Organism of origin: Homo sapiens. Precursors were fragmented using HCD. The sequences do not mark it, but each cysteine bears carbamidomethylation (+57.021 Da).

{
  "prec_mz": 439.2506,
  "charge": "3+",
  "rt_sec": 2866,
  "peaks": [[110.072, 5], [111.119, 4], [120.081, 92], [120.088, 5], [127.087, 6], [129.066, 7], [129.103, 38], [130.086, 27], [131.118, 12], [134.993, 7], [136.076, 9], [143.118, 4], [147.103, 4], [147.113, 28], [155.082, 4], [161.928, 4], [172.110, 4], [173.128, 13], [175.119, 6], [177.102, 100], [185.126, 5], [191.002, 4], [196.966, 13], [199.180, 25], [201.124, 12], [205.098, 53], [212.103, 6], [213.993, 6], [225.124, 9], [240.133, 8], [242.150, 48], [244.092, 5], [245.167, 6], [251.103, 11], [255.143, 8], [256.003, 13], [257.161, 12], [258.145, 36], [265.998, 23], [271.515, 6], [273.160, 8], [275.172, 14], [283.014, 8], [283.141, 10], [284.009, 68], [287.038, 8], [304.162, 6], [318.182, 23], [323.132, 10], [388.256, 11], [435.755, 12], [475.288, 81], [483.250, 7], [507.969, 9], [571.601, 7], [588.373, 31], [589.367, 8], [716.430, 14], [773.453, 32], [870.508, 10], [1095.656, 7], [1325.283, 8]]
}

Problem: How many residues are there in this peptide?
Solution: Peptide length = 13 residues.

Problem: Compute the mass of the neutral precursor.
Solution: With 1.00728 as the proton mass, (m/z − 1.00728) × 3 = 1314.730 Da.

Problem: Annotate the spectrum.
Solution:
| m/z | ion |
|---|---|
| 147.113 | y1 +K |
| 275.172 | y2 +Q |
| 388.256 | y3 +L |
| 475.288 | y4 +S |
| 588.373 | y5 +L |
| 716.430 | y7 +GA |
| 773.453 | y8 +G |
| 870.508 | y9 +P |
| 435.755 | y9++ |
| 205.098 | b2 +GF |
| 318.182 | b3 +L |
| 129.103 | y1-H2O |
| 130.086 | y1-NH3 |
| 257.161 | y2-H2O |
| 258.145 | y2-NH3 |
| 177.102 | a2 |
| 127.087 | internal PG-CO |
| 129.066 | internal GA |
| 155.082 | internal PG |
| 173.128 | internal LS-CO |
| 201.124 | internal LS |
| 212.103 | internal PGG |
| 242.150 | internal LQ |
| 283.141 | internal QPG |
| 120.081 | imm F |

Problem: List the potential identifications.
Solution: GFLQPGGALSLQK (0.99)

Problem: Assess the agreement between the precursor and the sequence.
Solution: By calculation the m/z is 439.2505, which means an error of +0.3 ppm.